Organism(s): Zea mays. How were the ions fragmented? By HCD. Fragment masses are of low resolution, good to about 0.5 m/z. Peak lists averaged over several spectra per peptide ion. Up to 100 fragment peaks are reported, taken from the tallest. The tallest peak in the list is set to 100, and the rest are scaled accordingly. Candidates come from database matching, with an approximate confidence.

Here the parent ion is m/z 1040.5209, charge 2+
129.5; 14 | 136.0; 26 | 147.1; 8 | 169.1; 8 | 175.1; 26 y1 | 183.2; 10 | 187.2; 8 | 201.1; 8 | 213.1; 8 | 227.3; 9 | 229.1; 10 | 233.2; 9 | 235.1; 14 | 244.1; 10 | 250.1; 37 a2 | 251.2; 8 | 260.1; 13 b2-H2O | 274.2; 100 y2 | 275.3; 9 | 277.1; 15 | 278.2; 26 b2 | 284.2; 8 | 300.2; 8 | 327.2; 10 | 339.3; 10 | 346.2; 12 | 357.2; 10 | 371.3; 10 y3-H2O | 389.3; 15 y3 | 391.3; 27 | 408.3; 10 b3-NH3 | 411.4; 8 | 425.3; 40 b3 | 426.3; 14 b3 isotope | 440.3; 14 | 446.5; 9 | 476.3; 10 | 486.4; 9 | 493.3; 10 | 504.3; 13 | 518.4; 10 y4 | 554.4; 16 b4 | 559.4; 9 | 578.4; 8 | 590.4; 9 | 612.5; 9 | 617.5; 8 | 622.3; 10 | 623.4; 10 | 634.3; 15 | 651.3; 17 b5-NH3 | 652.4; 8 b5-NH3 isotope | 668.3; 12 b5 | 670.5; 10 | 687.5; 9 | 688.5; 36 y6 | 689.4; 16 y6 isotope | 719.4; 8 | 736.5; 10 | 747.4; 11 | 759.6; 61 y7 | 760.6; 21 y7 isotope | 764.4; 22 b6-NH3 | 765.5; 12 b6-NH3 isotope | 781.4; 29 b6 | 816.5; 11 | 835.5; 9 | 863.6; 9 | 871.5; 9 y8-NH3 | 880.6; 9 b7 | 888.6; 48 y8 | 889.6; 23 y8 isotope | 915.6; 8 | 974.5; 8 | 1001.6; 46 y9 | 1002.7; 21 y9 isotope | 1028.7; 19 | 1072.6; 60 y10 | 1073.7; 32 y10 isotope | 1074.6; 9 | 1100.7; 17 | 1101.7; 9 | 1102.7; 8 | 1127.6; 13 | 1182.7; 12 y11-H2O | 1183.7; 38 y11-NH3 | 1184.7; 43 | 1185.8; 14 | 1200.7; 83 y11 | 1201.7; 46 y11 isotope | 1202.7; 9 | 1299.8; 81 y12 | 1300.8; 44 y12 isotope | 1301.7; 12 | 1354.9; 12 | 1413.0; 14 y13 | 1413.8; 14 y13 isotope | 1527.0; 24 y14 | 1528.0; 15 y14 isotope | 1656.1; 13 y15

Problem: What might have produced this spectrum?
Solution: NYFENLVQALEAGLEDVR (99%)

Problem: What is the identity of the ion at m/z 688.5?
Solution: Identity of m/z 688.5: y6 - the last 6 residues (GLEDVR), charge 1+.

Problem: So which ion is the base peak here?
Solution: The peak at m/z 274.2 is the ion y2, which here means the last 2 residues (VR), charge 1+.